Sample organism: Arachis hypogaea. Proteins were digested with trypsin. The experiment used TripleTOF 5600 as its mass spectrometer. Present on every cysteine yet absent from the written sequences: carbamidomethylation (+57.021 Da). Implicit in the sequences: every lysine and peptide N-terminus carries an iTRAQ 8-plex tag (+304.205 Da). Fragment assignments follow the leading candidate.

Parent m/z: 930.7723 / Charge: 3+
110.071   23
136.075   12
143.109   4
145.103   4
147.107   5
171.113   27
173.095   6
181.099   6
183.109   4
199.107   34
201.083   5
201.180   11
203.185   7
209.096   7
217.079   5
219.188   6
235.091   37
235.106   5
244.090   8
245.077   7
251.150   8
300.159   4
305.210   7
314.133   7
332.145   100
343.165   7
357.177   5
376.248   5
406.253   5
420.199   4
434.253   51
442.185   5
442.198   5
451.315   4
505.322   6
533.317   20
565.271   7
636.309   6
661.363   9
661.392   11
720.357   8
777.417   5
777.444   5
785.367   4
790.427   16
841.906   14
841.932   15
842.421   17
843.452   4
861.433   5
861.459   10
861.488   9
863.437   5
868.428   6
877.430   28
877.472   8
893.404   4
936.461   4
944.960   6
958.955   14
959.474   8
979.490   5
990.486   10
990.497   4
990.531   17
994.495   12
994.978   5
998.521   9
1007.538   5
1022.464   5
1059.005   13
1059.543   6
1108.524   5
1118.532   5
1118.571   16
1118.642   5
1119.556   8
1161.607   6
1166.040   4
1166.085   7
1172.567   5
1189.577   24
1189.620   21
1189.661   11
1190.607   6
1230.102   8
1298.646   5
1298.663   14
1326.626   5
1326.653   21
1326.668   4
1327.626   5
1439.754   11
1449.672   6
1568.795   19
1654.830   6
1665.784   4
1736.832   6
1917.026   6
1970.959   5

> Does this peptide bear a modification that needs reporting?
No modifications to list.

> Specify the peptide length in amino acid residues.
22 residues in total.

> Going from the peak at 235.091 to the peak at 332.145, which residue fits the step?
Difference 97.054, in line with proline (P) (residue mass 97.053).

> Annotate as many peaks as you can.
235.091 = y2 | 332.145 = y3 | 434.253 = b1 | 533.317 = b2 | 661.392 = b3 | 790.427 = b4 | 861.459 = b5 | 990.497 = b6 | 1118.571 = b7 | 1189.620 = b8 | 1326.653 = b9 | 1439.754 = b10 | 1568.795 = b11 | 841.906 = b12^2 | 877.430 = b13^2 | 958.955 = b14^2 | 994.495 = b15^2 | 1059.005 = b16^2 | 1108.524 = b17^2 | 1166.040 = b18^2 | 1230.102 = b19^2 | 217.079 = y2-H2O | 314.133 = y3-H2O | 442.198 = y4-H2O | 843.452 = b5-H2O | 1172.567 = b8-NH3 | 1665.784 = b12-NH3 | 1736.832 = b13-NH3 | 868.428 = b13-H2O^2 | 1970.959 = b15-NH3 | 406.253 = a1 | 505.322 = a2 | 1161.607 = a8 | 1298.663 = a9 | 171.113 = int(PT-CO) | 199.107 = int(PT) | 235.106 = int(AY) | 244.090 = int(EN) | 251.150 = int(HL) | 357.177 = int(VQE) | 110.071 = immonium H | 136.075 = immonium Y | 305.210 = intact tag

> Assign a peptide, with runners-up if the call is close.
EVQEAEQAHLENAYAEVDQPTD
Confidence: confident

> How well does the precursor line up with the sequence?
+0.6 ppm, based on a calculated m/z of 930.7718.

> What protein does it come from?
Delta(24)-sterol reductase (Ahy_B03g067855, A0A445A7Z2), residues 546 to 567.

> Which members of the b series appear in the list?
b1, b2, b3, b4, b5, b6, b7, b8, b9, b10, b11, b12, b13, b14, b15, b16, b17, b18 and b19.

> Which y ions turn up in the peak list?
y2 and y3.